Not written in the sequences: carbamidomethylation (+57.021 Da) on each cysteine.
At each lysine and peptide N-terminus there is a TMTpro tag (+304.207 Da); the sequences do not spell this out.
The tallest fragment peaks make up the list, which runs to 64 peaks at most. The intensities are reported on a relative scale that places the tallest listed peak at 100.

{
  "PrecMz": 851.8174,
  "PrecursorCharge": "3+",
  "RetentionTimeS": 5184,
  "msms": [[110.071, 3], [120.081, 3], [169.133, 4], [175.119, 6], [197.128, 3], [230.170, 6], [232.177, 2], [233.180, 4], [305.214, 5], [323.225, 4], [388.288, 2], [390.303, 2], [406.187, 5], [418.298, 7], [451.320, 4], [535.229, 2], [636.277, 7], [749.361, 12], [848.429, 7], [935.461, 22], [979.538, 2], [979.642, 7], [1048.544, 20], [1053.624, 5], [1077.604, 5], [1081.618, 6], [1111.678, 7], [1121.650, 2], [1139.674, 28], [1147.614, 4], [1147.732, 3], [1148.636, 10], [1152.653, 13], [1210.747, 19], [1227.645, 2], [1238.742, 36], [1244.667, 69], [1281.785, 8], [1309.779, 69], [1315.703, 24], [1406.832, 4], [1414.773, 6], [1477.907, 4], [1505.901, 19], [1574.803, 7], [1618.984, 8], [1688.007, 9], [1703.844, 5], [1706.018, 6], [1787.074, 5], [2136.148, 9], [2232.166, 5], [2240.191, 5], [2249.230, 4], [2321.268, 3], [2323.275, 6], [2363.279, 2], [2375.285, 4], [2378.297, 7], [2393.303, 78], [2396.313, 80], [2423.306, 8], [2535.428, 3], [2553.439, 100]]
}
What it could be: {"LKECVAPVLSVLTECAR": 0.99}
Mods: only the fixed ones | Chemical formula: C99[13C]14H195N25[15N]4O32S2 | Precursor error: -0.5 ppm | Intensity explained: 67% | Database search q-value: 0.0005 | From protein: Chaperone Ric-8A (Ric8a, Q80ZG1) | Protein positions: 326-342 | Protein's organism: Rattus norvegicus | Precursor neutral mass: 2552.430 Da
Peak identities: [(169.13, "int(PV-CO)"), (175.12, "y(1)"), (197.13, "int(PV)"), (305.21, "intact tag"), (390.30, "a(1)"), (406.19, "y(3)"), (418.30, "b(1)"), (535.23, "y(4)"), (636.28, "y(5)"), (749.36, "y(6)"), (848.43, "y(7)"), (935.46, "y(8)"), (979.64, "b(3)"), (1048.54, "y(9)"), (1111.68, "a(4)"), (1139.67, "b(4)"), (1147.61, "y(10)"), (1210.75, "a(5)"), (1227.65, "y(11)-NH3"), (1238.74, "b(5)"), (1244.67, "y(11)"), (1281.79, "a(6)"), (1309.78, "b(6)"), (1315.70, "y(12)"), (1406.83, "b(7)"), (1414.77, "y(13)"), (1477.91, "a(8)"), (1505.90, "b(8)"), (1574.80, "y(14)"), (1618.98, "b(9)"), (1688.01, "b(10)-H2O"), (1703.84, "y(15)"), (1706.02, "b(10)"), (1787.07, "b(11)-H2O"), (2136.15, "y(16)"), (2553.44, "precursor")]

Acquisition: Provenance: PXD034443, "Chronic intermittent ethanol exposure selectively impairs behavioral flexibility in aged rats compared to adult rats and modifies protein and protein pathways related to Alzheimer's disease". Species sampled: Rattus norvegicus. Enzyme used for proteolysis: trypsin. The mass spectrometer used for acquisition was Q Exactive HF.